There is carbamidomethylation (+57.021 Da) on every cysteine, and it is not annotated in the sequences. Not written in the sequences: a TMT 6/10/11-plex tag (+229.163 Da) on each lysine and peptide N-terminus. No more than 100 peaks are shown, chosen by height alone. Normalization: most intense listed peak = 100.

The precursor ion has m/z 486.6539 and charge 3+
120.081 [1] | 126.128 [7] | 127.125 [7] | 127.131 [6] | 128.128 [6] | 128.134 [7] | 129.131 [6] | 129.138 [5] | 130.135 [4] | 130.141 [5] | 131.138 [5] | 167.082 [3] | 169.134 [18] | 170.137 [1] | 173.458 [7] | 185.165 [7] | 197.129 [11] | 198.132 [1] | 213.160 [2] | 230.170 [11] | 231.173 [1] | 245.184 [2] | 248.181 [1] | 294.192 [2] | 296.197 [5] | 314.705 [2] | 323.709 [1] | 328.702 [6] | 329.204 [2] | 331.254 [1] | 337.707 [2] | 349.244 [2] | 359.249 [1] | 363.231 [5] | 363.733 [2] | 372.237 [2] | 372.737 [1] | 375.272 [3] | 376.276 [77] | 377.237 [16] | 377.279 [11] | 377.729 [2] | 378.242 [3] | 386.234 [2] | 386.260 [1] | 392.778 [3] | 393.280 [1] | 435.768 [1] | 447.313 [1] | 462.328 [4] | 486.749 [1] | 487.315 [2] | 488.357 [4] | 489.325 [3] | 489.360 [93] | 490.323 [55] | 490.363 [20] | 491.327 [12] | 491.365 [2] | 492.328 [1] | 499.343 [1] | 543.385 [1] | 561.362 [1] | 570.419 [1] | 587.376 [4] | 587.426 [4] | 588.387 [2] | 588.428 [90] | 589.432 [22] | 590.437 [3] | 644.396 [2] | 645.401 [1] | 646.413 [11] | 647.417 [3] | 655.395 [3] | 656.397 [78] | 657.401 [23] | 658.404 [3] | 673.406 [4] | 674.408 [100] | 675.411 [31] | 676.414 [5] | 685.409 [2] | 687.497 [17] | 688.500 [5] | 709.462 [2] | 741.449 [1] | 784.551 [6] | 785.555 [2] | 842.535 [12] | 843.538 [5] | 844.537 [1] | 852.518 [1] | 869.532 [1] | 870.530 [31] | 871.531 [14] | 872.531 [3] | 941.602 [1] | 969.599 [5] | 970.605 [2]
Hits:
* FLPSPVVIK (confidence 99%)
Mods: only the fixed ones
Matched intensity: 92%
Bond coverage: 8 of 8
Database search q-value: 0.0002
Protein match: Cullin-3 (CUL3, Q13618)
Location: 734-742
Protein's organism: Homo sapiens
Assigned peaks:
120.081 → immonium F
126.128 → reporter
127.125 → reporter
127.131 → reporter
128.128 → reporter
128.134 → reporter
129.131 → reporter
129.138 → reporter
130.135 → reporter
130.141 → reporter
131.138 → reporter
169.134 → int. PV-CO
170.137 → int. PV-CO+i
185.165 → int. VI-CO
197.129 → int. PV
198.132 → int. PV+i
213.160 → int. VI
230.170 → tag ion
231.173 → tag ion+i
245.184 → y2(2+)
296.197 → int. PVV
349.244 → a1
359.249 → y1-NH3
376.276 → y1
377.237 → b1
377.279 → y1+i
378.242 → b1+i
392.778 → y5(2+)
393.280 → y5(2+)+i
462.328 → a2
489.360 → y2
490.323 → b2
490.363 → y2+i
491.327 → b2+i
491.365 → y2+2i
492.328 → b2+2i
570.419 → y3-H2O
587.376 → b3
588.428 → y3
589.432 → y3+i
590.437 → y3+2i
646.413 → a4
647.417 → a4+i
656.397 → b4-H2O
657.401 → b4-H2O+i
658.404 → b4-H2O+2i
674.408 → b4
675.411 → b4+i
676.414 → b4+2i
687.497 → y4
688.500 → y4+i
784.551 → y5
785.555 → y5+i
842.535 → a6
843.538 → a6+i
844.537 → a6+2i
852.518 → b6-H2O
870.530 → b6
871.531 → b6+i
872.531 → b6+2i
941.602 → a7
969.599 → b7
970.605 → b7+i

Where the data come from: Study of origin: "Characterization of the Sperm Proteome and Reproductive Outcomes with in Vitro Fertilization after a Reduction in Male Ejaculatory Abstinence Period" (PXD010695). The origin of the sample is Homo sapiens. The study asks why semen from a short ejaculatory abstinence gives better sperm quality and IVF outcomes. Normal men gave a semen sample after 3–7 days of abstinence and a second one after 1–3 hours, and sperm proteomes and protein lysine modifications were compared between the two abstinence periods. Recorded for this sample: material: sperm from semen; clinical group: normal. Digestion: trypsin. Data were collected with HCD fragmentation on Orbitrap Fusion.